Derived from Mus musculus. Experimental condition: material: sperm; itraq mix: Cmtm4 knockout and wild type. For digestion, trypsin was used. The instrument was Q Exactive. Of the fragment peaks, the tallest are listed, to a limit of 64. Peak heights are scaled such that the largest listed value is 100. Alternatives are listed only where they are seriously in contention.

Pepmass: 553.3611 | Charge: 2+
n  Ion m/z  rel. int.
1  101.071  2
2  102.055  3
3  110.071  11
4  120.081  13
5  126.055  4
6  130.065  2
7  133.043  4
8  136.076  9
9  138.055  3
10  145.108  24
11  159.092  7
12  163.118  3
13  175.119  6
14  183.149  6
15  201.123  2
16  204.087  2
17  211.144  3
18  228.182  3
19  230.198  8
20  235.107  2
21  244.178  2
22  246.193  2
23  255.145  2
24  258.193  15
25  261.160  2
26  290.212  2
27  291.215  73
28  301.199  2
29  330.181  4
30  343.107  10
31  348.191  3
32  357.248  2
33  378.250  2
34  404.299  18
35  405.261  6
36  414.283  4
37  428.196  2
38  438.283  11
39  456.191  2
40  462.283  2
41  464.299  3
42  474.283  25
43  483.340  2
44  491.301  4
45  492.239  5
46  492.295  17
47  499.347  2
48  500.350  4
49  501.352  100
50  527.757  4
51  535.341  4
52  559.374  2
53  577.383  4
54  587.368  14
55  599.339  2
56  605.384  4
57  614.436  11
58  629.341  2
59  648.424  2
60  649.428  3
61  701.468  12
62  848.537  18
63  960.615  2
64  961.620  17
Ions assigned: 291.215 is y1+, 501.352 is y3+, 614.436 is y4+, 848.537 is y6+, 258.193 is b1+, 492.295 is b3+, 605.384 is b4+, 483.340 is y3-H2O+, 474.283 is b3-H2O+, 587.368 is b4-H2O+, 230.198 is a1+, 464.299 is a3+, 577.383 is a4+, 183.149 is LP-CO internal, 211.144 is LP internal, 235.107 is SF internal, 261.160 is FI internal, 330.181 is SFI-H2O internal, 348.191 is SFI internal, 120.081 is F immonium, 145.108 is whole tag
Likeliest peptide: (+144.10)-LSFILPK(+144.10) - favoured, 65%
Observed mass: 1104.708 Da